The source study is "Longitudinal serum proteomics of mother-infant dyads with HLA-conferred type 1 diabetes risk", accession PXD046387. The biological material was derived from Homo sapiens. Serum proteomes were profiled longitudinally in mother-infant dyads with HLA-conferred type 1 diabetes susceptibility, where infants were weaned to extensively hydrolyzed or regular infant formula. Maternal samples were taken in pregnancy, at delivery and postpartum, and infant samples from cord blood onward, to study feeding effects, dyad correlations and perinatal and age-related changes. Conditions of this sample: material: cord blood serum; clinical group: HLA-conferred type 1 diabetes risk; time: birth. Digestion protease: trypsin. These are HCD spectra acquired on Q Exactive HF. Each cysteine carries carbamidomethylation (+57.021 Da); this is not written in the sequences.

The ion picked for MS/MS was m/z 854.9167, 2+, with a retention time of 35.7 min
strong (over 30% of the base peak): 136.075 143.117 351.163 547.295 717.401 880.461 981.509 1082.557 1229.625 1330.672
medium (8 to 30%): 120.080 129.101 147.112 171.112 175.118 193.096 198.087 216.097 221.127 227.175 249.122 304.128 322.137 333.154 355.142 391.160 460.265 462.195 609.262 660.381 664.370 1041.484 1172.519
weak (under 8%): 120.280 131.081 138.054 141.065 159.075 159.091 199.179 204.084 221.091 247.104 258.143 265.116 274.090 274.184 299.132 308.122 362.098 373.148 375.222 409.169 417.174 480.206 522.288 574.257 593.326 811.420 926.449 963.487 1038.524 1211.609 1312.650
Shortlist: no confident match